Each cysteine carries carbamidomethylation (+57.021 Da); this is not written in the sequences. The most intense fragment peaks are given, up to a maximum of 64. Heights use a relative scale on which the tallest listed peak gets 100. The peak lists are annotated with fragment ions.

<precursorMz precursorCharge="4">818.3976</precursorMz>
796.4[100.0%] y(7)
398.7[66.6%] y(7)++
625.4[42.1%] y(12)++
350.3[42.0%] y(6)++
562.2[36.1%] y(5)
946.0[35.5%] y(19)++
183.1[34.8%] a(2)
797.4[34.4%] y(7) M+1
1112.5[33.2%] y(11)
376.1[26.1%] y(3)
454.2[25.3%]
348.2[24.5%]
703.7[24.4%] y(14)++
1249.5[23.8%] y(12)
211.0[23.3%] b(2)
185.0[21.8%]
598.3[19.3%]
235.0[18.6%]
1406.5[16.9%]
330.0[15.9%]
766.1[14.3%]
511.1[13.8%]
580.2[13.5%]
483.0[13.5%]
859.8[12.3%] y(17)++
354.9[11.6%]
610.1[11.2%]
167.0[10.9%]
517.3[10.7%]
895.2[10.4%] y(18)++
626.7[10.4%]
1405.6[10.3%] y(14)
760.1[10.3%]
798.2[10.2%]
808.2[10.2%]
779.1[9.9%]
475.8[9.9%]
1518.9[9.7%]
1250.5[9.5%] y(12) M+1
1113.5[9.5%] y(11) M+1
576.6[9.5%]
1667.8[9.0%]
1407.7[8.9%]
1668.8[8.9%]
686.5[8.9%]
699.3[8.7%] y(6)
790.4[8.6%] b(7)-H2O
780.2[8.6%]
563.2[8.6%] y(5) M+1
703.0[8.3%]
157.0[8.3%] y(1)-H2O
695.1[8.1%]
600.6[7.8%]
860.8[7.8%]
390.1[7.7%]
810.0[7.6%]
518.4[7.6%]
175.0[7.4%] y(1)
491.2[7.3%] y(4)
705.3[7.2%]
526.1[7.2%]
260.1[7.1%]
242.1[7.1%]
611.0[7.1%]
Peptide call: PLPSYYSPATTTTTASLIGVHGSGDPHADNSR
Conf.: 0.99
Modifications: none
Formula: C141H216N40O50
Monoisotopic mass: 3269.5589 Da
Mass error: +0.7 ppm
Backbone bonds with an ion: 13 of 31
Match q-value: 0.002
Specificity: one end was not made by the enzyme
Stretches of unproven order: P1-L2, P3-T13, S16-I18, G19-V20, G22-D25, N30-S31

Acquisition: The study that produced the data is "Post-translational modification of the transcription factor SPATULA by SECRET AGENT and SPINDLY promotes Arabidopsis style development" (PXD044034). In terms of species, the sample is from Arabidopsis thaliana. The sample: material: inflorescence. Proteins were proteolysed with trypsin. MS instrument: Orbitrap Fusion | fragmentation: HCD. Expect fragment mass errors of up to 0.5 m/z.